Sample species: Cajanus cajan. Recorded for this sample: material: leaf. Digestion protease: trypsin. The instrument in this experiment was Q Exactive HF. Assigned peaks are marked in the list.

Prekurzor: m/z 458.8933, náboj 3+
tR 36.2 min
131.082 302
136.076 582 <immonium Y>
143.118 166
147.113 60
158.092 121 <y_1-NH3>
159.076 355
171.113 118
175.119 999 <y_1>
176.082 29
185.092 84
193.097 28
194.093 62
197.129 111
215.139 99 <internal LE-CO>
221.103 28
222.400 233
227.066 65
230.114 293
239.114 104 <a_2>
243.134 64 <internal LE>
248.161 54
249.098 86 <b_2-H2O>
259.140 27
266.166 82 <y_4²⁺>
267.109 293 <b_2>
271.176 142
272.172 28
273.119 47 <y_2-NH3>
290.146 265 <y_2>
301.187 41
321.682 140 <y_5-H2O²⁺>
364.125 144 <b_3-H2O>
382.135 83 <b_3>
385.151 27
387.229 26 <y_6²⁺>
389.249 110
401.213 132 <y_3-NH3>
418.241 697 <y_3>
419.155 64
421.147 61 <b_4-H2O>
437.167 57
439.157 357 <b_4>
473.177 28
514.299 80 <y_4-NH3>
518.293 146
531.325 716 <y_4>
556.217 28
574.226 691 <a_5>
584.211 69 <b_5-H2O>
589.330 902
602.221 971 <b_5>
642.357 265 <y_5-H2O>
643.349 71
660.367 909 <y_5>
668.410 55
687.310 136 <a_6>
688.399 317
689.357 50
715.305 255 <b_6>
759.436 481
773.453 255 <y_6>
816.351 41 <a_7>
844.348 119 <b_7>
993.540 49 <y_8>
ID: HEDGYLEIKDR - 99%
Mods: none | Calculated mass: 1373.6575 Da | Error: +0.4 ppm | Bond coverage: 9 of 10 | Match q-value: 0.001 | Order not shown by the fragments: H1-E2